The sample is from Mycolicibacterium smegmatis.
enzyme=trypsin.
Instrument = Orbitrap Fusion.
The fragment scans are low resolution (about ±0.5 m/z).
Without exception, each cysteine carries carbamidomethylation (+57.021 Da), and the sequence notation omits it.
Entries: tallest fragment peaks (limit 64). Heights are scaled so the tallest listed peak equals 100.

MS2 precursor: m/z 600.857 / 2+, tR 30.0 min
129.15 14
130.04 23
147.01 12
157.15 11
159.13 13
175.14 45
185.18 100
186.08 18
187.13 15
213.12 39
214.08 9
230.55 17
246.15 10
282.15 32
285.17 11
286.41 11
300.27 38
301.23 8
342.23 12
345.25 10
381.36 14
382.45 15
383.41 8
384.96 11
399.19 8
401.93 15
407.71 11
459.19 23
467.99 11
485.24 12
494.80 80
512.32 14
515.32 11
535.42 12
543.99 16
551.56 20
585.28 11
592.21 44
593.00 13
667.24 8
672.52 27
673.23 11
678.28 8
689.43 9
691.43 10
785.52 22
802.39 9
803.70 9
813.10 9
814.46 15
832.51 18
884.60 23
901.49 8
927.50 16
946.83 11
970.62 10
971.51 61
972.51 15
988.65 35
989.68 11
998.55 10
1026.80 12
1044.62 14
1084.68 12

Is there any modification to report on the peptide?
Negative.

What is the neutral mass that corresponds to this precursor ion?
1199.699 Da, from (m/z − 1.00728) × 2.

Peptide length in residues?
The peptide is 10 residues long.

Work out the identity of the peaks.
y1	175.14
y3	459.19
y5	689.43
y5++	345.25
y6	802.39
y6++	401.93
y7	901.49
y8	988.65
y8++	494.80
y9++	551.56
b2	213.12
b3	300.27
b4	399.19
b5	512.32
b9	1026.80
y1-H2O	157.15
y8-NH3	971.51
b3-H2O	282.15
b4-H2O	381.36
a2	185.18
p-H2O++	592.21
y8-NH3 isotope	972.51
y8 isotope	989.68

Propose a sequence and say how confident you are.
VISVLTEQRR, secure

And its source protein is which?
Indole-3-glycerol phosphate synthase (trpC, A0QX95), residues 88 to 97.

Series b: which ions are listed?
b2, b3, b4, b5 and b9.